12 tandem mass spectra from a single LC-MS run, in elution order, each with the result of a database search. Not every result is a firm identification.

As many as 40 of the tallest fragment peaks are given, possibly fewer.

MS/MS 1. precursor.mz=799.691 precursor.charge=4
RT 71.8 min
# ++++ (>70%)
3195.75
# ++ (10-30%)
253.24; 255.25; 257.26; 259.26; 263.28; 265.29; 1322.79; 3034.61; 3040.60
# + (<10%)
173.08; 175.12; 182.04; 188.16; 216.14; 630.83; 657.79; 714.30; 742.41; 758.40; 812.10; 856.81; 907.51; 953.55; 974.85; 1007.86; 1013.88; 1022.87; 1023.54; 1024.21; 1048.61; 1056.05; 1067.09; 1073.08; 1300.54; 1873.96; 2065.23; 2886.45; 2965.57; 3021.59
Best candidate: [TMTpro]-ATQVGEK[TMTpro]PPK[TMTpro]DESASEEPEVR (60%)
Precursor neutral mass: 3194.735 Da
Fragment assignments: y1 = 175.12 | y14 = 1873.96 | b7 = 1322.79 | b19³⁺ = 974.85 | b20 = 3021.59 | b20³⁺ = 1007.86

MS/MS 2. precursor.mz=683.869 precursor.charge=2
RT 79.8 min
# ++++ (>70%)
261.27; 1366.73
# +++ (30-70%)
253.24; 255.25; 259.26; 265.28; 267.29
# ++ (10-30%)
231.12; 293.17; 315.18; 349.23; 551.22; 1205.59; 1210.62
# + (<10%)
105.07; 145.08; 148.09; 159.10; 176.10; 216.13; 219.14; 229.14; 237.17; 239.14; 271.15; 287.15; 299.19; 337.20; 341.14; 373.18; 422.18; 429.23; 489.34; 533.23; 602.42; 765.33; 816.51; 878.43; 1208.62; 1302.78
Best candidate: [TMTpro]-ALIVDESC[Carbamidomethyl]R (90%)
Bonds covered: 4 of 8 | Protein's organism: Cricetulus griseus | Precursor neutral mass: 1365.723 Da
Fragment assignments: y3 = 422.18 | y4 = 551.22 | y6 = 765.33 | b2 = 489.34 | b3 = 602.42 | b5 = 816.51 | parent = 1366.73

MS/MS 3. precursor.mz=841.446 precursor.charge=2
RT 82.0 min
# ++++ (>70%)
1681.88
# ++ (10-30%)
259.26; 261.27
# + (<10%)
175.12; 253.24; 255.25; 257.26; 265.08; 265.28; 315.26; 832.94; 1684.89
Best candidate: [TMTpro]-GSVIGSSC[Carbamidomethyl]VIQDR (60%)
Precursor neutral mass: 1680.877 Da
Fragment assignments: y1 = 175.12 | parent-NH3²⁺ = 832.94 | parent = 1681.88

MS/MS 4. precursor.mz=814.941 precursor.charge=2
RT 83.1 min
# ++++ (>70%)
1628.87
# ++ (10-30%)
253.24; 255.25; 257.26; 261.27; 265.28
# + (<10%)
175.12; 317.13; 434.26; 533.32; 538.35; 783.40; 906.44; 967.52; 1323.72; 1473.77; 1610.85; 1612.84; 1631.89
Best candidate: [TMTpro]-EVEENWSK[TMTpro] (90%)
Bonds covered: 4 of 7 | Protein's organism: Cricetulus griseus | Precursor neutral mass: 1627.867 Da
Fragment assignments: y2 = 538.35 | y5 = 967.52 | b1 = 434.26 | b2 = 533.32 | parent = 1628.87

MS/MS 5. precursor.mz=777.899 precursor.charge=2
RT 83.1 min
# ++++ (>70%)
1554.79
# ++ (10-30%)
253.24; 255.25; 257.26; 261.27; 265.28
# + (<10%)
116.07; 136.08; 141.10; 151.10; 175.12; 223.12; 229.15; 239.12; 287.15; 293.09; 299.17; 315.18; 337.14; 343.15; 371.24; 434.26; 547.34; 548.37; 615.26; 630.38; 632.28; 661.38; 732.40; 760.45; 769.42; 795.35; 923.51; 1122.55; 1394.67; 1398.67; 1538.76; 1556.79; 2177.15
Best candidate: [TMTpro]-ELNVYPAEC[Carbamidomethyl]R (90%)
Bonds covered: 6 of 9 | Protein's organism: Cricetulus griseus | Precursor neutral mass: 1553.783 Da
Fragment assignments: y1 = 175.12 | y5 = 632.28 | y6 = 795.35 | b1 = 434.26 | b2 = 547.34 | b3 = 661.38 | b4 = 760.45 | b5 = 923.51 | y5-NH3 = 615.26 | parent = 1554.79 | Imm-Y = 136.08

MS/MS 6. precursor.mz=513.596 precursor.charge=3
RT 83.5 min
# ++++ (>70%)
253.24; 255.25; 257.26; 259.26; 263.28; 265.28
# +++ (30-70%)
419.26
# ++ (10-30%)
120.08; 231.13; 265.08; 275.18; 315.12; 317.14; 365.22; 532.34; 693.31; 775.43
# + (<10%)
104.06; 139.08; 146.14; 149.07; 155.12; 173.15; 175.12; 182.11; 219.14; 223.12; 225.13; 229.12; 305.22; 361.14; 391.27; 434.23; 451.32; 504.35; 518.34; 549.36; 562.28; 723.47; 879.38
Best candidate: [TMTpro]-NLQDAMQVC[Carbamidomethyl]R (99%)
Bonds covered: 8 of 9 | Protein's organism: Cricetulus griseus | Precursor neutral mass: 1537.766 Da
Fragment assignments: y1 = 175.12 | y3 = 434.23 | y4 = 562.28 | y5 = 693.31 | y7 = 879.38 | b1 = 419.26 | b2 = 532.34 | b4 = 775.43 | a1 = 391.27 | a2 = 504.35 | Imm-M = 104.06 | whole tag = 305.22

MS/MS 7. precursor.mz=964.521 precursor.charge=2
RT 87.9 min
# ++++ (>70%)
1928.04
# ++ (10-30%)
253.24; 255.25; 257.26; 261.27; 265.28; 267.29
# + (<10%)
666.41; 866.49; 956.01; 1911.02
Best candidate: [TMTpro]-EC[Carbamidomethyl]VQQLAENTK[TMTpro] (60%)
Precursor neutral mass: 1927.027 Da
Fragment assignments: y3 = 666.41 | y5 = 866.49 | parent-NH3²⁺ = 956.01 | parent = 1928.04

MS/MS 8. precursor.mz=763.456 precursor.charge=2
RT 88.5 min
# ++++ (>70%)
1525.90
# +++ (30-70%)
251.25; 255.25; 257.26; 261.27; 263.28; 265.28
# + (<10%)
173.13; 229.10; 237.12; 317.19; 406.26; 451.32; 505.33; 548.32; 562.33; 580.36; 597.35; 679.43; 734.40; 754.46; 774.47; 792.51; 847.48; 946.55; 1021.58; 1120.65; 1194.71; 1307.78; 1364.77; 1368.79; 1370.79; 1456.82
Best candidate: [TMTpro]-TVGGDLVEK[TMTpro] (90%)
Bonds covered: 6 of 8 | Precursor neutral mass: 1524.897 Da
Fragment assignments: y1 = 451.32 | y2 = 580.36 | y3 = 679.43 | y4 = 792.51 | y7 = 1021.58 | y8 = 1120.65 | b1 = 406.26 | b2 = 505.33 | b5 = 734.40 | b6 = 847.48 | b7 = 946.55 | parent-H2O²⁺ = 754.46 | parent = 1525.90

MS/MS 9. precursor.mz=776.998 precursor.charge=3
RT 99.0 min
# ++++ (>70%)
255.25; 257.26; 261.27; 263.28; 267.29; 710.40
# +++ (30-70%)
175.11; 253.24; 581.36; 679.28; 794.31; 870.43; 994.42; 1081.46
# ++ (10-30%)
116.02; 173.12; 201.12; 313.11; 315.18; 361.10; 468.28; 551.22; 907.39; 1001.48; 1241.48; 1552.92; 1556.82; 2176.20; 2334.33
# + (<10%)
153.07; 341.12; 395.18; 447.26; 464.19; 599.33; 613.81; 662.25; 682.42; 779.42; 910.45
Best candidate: [TMTpro]-YLEC[Carbamidomethyl]MSC[Carbamidomethyl]SSLDQSC[Carbamidomethyl]ER (99%)
Bonds covered: 13 of 15 | Precursor neutral mass: 2327.972 Da
Fragment assignments: y3 = 464.19 | y4 = 551.22 | y5 = 679.28 | y6 = 794.31 | y7 = 907.39 | y8 = 994.42 | y9 = 1081.46 | y10 = 1241.48 | b1 = 468.28 | b2 = 581.36 | b3 = 710.40 | b4 = 870.43 | b5 = 1001.48 | y5-NH3 = 662.25 | a3 = 682.42

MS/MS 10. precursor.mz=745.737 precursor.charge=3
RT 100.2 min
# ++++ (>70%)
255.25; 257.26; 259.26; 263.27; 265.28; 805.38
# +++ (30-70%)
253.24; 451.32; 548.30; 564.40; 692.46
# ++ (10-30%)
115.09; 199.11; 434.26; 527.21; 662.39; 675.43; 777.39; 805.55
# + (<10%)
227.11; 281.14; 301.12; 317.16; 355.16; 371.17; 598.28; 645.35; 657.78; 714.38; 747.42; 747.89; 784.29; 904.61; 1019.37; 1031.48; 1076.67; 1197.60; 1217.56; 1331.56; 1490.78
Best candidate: [TMTpro]-ENPC[Carbamidomethyl]PEQGDVIQIK[TMTpro] (99%)
Bonds covered: 11 of 13 | Precursor neutral mass: 2234.189 Da
Fragment assignments: y1 = 451.32 | y2 = 564.40 | y3 = 692.46 | y4 = 805.55 | y5 = 904.61 | y7 = 1076.67 | b1 = 434.26 | b2 = 548.30 | b3 = 645.35 | b4 = 805.38 | b6 = 1031.48 | b9 = 1331.56 | y3-NH3 = 675.43 | a4 = 777.39 | internal-PEQ = 355.16 | internal-PEQGD = 527.21

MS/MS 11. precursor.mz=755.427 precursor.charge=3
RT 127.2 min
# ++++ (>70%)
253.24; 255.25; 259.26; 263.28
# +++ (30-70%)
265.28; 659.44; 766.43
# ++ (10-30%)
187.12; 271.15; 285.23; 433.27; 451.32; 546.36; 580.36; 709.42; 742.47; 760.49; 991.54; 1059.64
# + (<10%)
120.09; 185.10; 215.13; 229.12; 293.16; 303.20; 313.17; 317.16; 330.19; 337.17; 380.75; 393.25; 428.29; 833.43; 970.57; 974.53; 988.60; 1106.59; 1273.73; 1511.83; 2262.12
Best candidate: [TMTpro]-QLLTLDAVDPQGEEK[TMTpro] (99%)
Bonds covered: 10 of 14 | Protein's organism: Cricetulus griseus | Precursor neutral mass: 2263.259 Da
Fragment assignments: y1 = 451.32 | y2 = 580.36 | y4 = 766.43 | y6 = 991.54 | b1 = 433.27 | b2 = 546.36 | b3 = 659.44 | b4 = 760.49 | b6 = 988.60 | b7 = 1059.64 | b9 = 1273.73 | b4-H2O = 742.47

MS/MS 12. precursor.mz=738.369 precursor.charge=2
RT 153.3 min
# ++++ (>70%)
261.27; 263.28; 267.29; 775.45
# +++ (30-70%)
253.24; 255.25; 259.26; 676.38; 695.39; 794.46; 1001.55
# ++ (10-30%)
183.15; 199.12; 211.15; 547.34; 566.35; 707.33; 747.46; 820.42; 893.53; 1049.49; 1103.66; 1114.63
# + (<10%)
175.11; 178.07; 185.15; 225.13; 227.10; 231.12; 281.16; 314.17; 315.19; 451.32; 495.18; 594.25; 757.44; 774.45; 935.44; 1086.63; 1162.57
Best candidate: [Acetyl]-SLALNDLLVC[Carbamidomethyl]C[Carbamidomethyl]R (90%)
Bonds covered: 7 of 11 | Precursor neutral mass: 1474.723 Da
Fragment assignments: y3 = 495.18 | y4 = 594.25 | y5 = 707.33 | y6 = 820.42 | y7 = 935.44 | y8 = 1049.49 | y9 = 1162.57 | b3 = 314.17 | b2-H2O = 225.13

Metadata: The biological material was derived from Cricetulus griseus. Experimental condition: run type: fraction series; strain: CHO-K1 GS; material: cells; extract: tryptic peptides, high pH reversed-phase fraction; fraction: fraction 2. Digestion of the proteins employed trypsin. Source instrument: timsTOF Pro.